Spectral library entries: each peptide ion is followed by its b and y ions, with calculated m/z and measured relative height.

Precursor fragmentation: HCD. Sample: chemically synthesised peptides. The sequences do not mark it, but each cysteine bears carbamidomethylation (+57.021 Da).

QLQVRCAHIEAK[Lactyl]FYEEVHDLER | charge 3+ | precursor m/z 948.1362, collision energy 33
175.12 16 y1
304.16 4 y2
335.17 6 y5++
384.70 4 y6++
417.25 15 y3
449.22 4 y7++
513.75 13 y8++
532.27 15 y4
595.28 16 y9++
668.81 100 y10++
669.33 99 y5
768.40 23 y6
897.44 25 y7
1026.49 45 y8
1189.55 8 y9
1237.10 2 y19++
1336.62 18 y10

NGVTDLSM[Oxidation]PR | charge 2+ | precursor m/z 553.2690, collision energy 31
172.07 76 b2
175.12 56 y1
271.14 48 b3
310.17 6 y5++
419.21 12 y3
506.24 17 y4
600.30 100 b6
619.32 27 y5
734.35 23 y6
835.40 82 y7
991.49 7 y9

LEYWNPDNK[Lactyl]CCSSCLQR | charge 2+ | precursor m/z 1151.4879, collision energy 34
175.12 39 y1
243.13 100 b2
303.18 16 y2
406.20 39 b3

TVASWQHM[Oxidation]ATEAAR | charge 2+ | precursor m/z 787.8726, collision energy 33
175.12 100 y1
201.12 42 b2
246.16 21 y2
272.16 56 b3
317.19 52 y3
446.24 47 y4